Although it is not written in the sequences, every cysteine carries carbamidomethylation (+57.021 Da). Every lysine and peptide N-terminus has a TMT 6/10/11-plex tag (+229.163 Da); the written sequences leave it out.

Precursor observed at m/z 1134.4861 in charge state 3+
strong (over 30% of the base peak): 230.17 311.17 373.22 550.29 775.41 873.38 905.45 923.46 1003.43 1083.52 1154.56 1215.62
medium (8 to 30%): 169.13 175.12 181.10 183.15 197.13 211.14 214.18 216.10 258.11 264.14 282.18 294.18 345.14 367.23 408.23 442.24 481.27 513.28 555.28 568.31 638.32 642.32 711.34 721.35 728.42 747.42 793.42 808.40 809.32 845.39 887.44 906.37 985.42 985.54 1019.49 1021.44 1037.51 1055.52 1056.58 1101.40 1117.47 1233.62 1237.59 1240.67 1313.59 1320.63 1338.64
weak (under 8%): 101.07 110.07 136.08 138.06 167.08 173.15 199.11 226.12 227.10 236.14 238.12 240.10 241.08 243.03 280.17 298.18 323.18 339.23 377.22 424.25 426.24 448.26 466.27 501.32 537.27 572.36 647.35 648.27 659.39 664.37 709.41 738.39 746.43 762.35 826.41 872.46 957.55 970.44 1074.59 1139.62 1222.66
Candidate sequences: {"HGGS[+79.9663]PQPLATT[+79.9663]PLS[+79.9663]QEPVNPPSEAS[+79.9663]PTR": "40%", "HGGS[+79.9663]PQPLATT[+79.9663]PLSQEPVNPPS[+79.9663]EAS[+79.9663]PTR": "30%", "HGGS[+79.9663]PQPLAT[+79.9663]TPLS[+79.9663]QEPVNPPSEAS[+79.9663]PTR": "10%", "HGGS[+79.9663]PQPLAT[+79.9663]TPLSQEPVNPPS[+79.9663]EAS[+79.9663]PTR": "10%"}
The peaks do not settle the modification site.
Species: Homo sapiens
Observed mass: 3400.436 Da
Explained peaks for the first candidate:
550.29  b4-H3PO4
873.38  b6
373.22  y3
775.41  b6-H3PO4
1003.43  y9-H2O
923.46  y9-H3PO4
230.17  whole tag
311.17  internal PVN
1154.56  b9
1083.52  b8
183.15  internal PL-CO
1056.58  b9-H3PO4
367.23  b1
175.12  y1
513.28  y5-H3PO4
211.14  internal PL
809.32  y7-H2O
169.13  internal PV-CO
1233.62  y12-H3PO4
1055.52  a8
985.54  b8-H3PO4
906.37  y8-H2O
1313.59  y12-H2O
197.13  internal PV
481.27  b3
1338.64  b11-H3PO4
845.39  a6
282.18  internal PLA
442.24  y4-H3PO4
642.32  y6-H3PO4
181.10  internal PT-H2O
1037.51  y10-H3PO4
1117.47  y10-H2O
1237.59  b10-H2O
408.23  internal PVNP
258.11  internal QE
1021.44  y9
424.25  b2
647.35  b5-H3PO4
226.12  internal PQ
826.41  y8-H3PO4
970.44  b7
227.10  internal EP
648.27  b4
240.10  internal QE-H2O
110.07  Imm-H
872.46  b7-H3PO4
339.23  a1
101.07  Imm-Q
199.11  internal PT

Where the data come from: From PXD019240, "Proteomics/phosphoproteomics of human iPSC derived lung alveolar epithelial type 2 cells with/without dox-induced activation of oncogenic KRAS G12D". This sample is of Homo sapiens origin. Sample details: strain: iPSC line with NKX2-1 GFP and SFTPC tdTomato reporters; material: iPSC-derived alveolar epithelial type 2 cells; genotype: doxycycline-inducible KRAS G12D in AAVS1; extract: phosphopeptide enrichment; tmt mix: doxycycline vs vehicle. Digestion of the proteins employed trypsin. MS/MS acquired on Q Exactive HF-X. Multiply charged fragments may be listed at their singly charged m/z, since the data were charge-deconvoluted.